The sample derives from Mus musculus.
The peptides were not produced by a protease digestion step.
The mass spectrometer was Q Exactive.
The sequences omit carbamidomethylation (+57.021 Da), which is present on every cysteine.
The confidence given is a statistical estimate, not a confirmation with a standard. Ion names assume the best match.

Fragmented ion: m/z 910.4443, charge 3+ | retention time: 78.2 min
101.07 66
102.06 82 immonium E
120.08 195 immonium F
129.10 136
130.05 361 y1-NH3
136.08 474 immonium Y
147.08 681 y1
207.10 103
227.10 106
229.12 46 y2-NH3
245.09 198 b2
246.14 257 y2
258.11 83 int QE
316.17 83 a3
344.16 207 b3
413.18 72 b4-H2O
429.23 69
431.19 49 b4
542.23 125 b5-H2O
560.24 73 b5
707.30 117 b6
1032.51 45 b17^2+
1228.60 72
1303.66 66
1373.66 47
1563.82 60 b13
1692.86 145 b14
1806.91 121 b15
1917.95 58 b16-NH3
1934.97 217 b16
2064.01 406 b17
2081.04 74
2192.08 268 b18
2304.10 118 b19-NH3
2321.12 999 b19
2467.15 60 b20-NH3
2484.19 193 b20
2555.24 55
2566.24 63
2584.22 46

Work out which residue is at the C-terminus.
That is glutamine (Q).

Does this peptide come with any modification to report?
Yes. What should be reported: acetylation on the N-terminus.

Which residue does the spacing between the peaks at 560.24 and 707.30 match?
Here the gap is 147.06, a match for phenylalanine (F) with its residue mass of 147.07.

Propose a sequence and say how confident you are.
1) [Acetyl]-AMVSEFLKQARFLENQEQEYVQ [confident, 99%]

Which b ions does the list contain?
b2, b3, b4, b5, b6, b13, b14, b15, b16, b17, b18, b19 and b20.

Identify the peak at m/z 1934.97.
m/z 1934.97 is assigned as b16, that is, the first 16 residues (AMVSEFLKQARFLENQ), charge 1+.

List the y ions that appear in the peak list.
y1 and y2.

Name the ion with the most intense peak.
Peak m/z 2321.12 -> b19: the first 19 residues (AMVSEFLKQARFLENQEQE), charge 1+.